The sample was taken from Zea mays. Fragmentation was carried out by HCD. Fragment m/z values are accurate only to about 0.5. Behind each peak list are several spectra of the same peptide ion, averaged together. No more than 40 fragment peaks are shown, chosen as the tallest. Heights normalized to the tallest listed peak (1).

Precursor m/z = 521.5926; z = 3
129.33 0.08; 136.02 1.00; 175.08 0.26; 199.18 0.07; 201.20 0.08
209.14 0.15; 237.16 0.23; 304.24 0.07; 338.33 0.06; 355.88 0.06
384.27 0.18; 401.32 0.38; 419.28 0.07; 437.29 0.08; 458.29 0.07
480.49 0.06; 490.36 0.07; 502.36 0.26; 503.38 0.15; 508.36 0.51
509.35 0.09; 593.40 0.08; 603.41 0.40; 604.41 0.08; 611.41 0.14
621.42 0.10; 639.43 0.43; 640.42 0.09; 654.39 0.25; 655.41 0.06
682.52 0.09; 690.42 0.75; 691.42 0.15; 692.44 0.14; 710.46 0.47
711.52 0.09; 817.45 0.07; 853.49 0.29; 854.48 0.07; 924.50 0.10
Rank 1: HVTVAMAYSTTPER (prob. 0.99)
Modifications: none | Share of listed intensity explained: 85% | Cleavages seen: 11 of 13 | Order taken from the database: H1-V2, V4-A5
Labelled peaks: 136.02 is imm Y; 690.42 is y6; 508.36 is b5; 710.46 is b7; 639.43 is b6; 603.41 is y5; 401.32 is y3; 853.49 is y7; 175.08 is y1; 502.36 is y4; 237.16 is b2; 384.27 is y3-NH3; 209.14 is a2; 691.42 is y6 13C; 611.41 is a6; 924.50 is y8; 621.42 is b6-H2O or b12-H2O²⁺; 711.52 is b7 13C; 509.35 is b5 13C; 640.42 is b6 13C; 437.29 is b4 or b8²⁺; 201.20 is y3²⁺; 490.36 is b5-H2O; 304.24 is y2; 854.48 is y7 13C; 419.28 is b4-H2O; 355.88 is b7²⁺; 338.33 is b3